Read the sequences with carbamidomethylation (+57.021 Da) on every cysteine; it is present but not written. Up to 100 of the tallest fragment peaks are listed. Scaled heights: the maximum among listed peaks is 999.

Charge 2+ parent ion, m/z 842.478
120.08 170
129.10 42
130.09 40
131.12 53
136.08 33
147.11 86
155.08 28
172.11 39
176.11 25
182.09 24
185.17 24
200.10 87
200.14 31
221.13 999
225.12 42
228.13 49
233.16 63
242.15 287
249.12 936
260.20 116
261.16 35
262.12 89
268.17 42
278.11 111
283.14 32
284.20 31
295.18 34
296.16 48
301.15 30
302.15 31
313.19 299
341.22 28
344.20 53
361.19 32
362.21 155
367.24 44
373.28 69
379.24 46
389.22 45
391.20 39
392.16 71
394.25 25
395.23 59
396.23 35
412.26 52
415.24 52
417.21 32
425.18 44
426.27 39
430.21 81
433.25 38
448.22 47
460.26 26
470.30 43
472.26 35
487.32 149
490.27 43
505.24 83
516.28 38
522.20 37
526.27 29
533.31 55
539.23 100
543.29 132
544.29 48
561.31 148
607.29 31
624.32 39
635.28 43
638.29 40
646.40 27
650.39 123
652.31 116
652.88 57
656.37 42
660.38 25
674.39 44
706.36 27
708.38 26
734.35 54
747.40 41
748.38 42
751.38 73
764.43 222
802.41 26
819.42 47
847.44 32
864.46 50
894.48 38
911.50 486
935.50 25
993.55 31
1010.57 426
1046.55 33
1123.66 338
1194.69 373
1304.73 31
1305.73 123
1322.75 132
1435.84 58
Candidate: TFIQALVFNYNILK
Confidence: 99%
Modified residues: none
Bonds covered: 12 of 13
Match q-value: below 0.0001
Protein match: Obg-like ATPase homolog (FUG_LOCUS477358, A0A4E9EI42)
Location: 351-364
Identified fragments: 120.08: immonium F, 129.10: y1-H2O, 130.09: y1-NH3, 136.08: immonium Y, 147.11: y1, 172.11: QA-CO internal, 200.10: QA internal, 200.14: NI-CO internal, 221.13: a2, 228.13: NI internal, 233.16: FI-CO internal, 242.15: IQ internal, 249.12: b2, 260.20: y2, 261.16: FI internal, 262.12: FN internal, 278.11: NY internal, 284.20: ALV internal, 313.19: IQA internal, 341.22: NIL internal, 344.20: b3-H2O, 361.19: VFN internal, 362.21: b3, 373.28: y3, 389.22: FIQ internal, 391.20: YNI internal, 392.16: NYN internal, 412.26: QALV internal, 425.18: FNY internal, 426.27: IQAL internal, 460.26: FIQA internal, 470.30: y4-NH3, 472.26: b4-H2O, 487.32: y4, 490.27: b4, 533.31: a5, 539.23: FNYN internal, 543.29: b5-H2O, 561.31: b5, 650.39: y5, 674.39: b6, 747.40: y6-NH3, 764.43: y6, 894.48: y7-NH3, 911.50: y7, 993.55: y8-NH3, 1010.57: y8, 1123.66: y9, 1194.69: y10, 1305.73: y11-NH3, 1322.75: y11, 1435.84: y12

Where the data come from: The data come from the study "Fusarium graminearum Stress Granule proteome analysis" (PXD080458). organism=Fusarium graminearum. Sample conditions: extract: stress granule-enriched fraction. Enzyme: trypsin. The experiment used Q Exactive as its mass spectrometer.